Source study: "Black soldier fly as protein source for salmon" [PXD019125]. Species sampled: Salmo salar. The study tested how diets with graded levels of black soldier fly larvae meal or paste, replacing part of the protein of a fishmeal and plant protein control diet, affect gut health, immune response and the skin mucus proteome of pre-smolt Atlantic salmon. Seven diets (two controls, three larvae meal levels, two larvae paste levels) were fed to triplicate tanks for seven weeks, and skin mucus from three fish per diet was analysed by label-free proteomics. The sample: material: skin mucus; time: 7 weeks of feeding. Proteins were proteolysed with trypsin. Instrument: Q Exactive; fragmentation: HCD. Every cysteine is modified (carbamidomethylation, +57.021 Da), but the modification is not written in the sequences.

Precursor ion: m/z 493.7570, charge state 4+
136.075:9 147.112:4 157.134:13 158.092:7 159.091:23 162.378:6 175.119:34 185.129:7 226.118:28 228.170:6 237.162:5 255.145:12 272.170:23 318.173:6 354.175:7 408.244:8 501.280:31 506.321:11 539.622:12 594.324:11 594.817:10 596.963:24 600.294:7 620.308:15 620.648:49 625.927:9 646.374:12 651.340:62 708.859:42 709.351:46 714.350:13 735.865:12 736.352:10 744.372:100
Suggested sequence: LAGDKADNWWLRHHPR
P(correct): 99%
Precursor error: +0.7 ppm
Backbone bonds with an ion: 10 of 15
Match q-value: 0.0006
Order not shown by the fragments: G3-K5, L11-H14
Fragment ions: 175.119 [y1], 272.170 [y2], 408.244 [y6++], 501.280 [y7++], 594.324 [y8++], 651.340 [y9++], 708.859 [y10++], 744.372 [y11++], 620.308 [y15+++], 185.129 [b2], 158.092 [y1-NH3], 255.145 [y2-NH3], 735.865 [y11-NH3++], 157.134 [a2], 600.294 [NWWL internal], 159.091 [Imm-W]